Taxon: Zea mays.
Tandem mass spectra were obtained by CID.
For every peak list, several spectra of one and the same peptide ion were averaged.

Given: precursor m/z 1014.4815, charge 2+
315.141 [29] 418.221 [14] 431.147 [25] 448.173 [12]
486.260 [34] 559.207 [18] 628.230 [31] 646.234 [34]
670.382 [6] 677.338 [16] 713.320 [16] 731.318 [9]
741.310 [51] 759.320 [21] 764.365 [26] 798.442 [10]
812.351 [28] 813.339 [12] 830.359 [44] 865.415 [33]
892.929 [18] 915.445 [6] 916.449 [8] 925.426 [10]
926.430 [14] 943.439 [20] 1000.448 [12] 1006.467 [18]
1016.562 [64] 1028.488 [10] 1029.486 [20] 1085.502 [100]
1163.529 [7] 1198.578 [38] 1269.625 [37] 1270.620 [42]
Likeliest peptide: DEWQSIALGYTSGTTSSPK (99%)
Modified residues: none
Calculated monoisotopic mass: 2026.9484 Da
Order taken from the database: D1-W3, G13-T15, S16-K19
Annotation: 315.141 (internal WQ), 418.221 (y4), 431.147 (b3), 559.207 (b4), 628.230 (b5-H2O), 646.234 (b5), 677.338 (y7), 731.318 (a6), 741.310 (b6-H2O), 759.320 (b6), 764.365 (y8), 812.351 (b7-H2O), 813.339 (b7-NH3), 830.359 (b7), 865.415 (y9), 915.445 (a8), 925.426 (b8-H2O), 926.430 (b8-NH3), 943.439 (b8), 1000.448 (b9), 1028.488 (y10), 1085.502 (y11), 1163.529 (b10), 1198.578 (y12), 1269.625 (y13), 1270.620 (y13 iso1)